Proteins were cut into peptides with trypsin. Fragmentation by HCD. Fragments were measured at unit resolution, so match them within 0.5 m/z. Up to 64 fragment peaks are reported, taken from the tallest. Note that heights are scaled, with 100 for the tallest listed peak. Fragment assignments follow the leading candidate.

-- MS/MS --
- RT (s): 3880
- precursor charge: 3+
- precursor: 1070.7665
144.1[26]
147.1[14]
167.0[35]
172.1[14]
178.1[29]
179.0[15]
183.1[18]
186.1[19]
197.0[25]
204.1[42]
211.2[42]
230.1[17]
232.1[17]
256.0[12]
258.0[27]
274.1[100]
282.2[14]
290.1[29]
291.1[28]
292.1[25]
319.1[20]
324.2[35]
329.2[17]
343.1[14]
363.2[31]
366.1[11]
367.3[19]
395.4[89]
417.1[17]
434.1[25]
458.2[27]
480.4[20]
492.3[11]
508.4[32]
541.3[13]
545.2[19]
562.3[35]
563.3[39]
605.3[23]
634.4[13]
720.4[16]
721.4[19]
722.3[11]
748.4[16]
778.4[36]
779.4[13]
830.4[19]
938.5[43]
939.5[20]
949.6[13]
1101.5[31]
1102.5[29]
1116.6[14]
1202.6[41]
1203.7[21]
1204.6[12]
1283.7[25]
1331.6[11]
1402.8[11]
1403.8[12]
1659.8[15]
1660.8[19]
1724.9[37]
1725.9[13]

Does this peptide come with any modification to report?
Yes - carbamidomethylation on the N-terminus, carbamidomethylation on C7, carbamidomethylation on C16 and carbamidomethylation on C21.

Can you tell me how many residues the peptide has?
Residue count: 29.

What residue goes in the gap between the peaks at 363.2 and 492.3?
The step is 129.1; glutamate (E) has residue mass 129.0 and matches it.

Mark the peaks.
* 144.1 = a1
* 147.1 = y1
* 172.1 = b1
* 319.1 = b2
* 363.2 = y3
* 417.1 = b3-NH3
* 434.1 = b3
* 492.3 = y4
* 545.2 = b5-NH3 or y5-H2O
* 562.3 = b5
* 563.3 = y5
* 634.4 = y6
* 720.4 = a6
* 721.4 = y7
* 722.3 = y7 isotope
* 748.4 = b6
* 778.4 = y8
* 779.4 = y8 isotope
* 830.4 = y15^2+
* 938.5 = y9
* 939.5 = y9 isotope
* 1101.5 = y10
* 1202.6 = y11
* 1203.7 = y11 isotope
* 1331.6 = y12
* 1402.8 = y13
* 1403.8 = y13 isotope
* 1659.8 = y15
* 1660.8 = y15 isotope

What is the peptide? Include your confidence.
[+57.0215]-NFDAGWC[+57.0215]SIGASNNPC[+57.0215]AETYC[+57.0215]GSAAESEK, very likely

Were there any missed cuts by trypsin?
Zero.

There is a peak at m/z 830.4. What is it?
m/z 830.4 is labelled y15^2+, which refers to the last 15 residues (PCAETYCGSAAESEK), charge 2+.